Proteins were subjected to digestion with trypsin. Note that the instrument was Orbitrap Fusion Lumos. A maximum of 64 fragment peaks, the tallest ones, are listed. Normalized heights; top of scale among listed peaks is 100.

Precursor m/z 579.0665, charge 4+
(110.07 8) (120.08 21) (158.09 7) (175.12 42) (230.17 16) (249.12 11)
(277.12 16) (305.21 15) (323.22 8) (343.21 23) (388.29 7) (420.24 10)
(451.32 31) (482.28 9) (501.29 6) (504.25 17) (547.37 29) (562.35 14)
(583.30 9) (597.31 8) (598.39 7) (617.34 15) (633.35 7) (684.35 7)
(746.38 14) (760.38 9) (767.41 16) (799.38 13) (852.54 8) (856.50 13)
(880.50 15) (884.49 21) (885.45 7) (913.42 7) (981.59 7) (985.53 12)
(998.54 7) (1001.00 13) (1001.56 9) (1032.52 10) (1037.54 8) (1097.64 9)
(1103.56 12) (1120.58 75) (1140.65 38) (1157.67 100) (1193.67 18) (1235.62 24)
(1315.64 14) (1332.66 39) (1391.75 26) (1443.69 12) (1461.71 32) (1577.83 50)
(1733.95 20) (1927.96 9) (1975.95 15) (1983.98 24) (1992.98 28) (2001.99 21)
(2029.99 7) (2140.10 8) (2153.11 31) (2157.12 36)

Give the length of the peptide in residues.
The peptide is 15 residues long.

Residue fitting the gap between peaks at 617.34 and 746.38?
The step is 129.04; glutamate (E) has residue mass 129.04 and matches it.

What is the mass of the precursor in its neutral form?
It comes to 2312.237 Da, via (m/z − 1.00728) × 4.

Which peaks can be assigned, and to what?
y1 +R 175.12
y5 504.25
y6 +L 617.34
y7 +E 746.38
y10 +AFR 1120.58
y12 +PD 1332.66
y13 +E 1461.71
b2 +[TMTpro]-K[TMTpro]D 852.54
b3 +E 981.59
b5 +PD 1193.67
y1-NH3 158.09
y8-NH3 885.45
y9-NH3 1032.52
y10-NH3 1103.56
y12-NH3 1315.64
y13-H2O 1443.69
imm. F 120.08
tag ion 305.21

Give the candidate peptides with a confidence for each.
  [TMTpro]-K[TMTpro]DEPDAFRELGTGNR: high

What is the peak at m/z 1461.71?
You are looking at y13 at m/z 1461.71, which corresponds to the last 13 residues (EPDAFRELGTGNR), charge 1+.

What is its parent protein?
Prolyl 4-hydroxylase subunit alpha-1 (P4ha1, Q60715), residues 435 to 449.

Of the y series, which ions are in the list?
y1, y5, y6, y7, y10, y12 and y13.

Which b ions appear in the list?
b2, b3 and b5.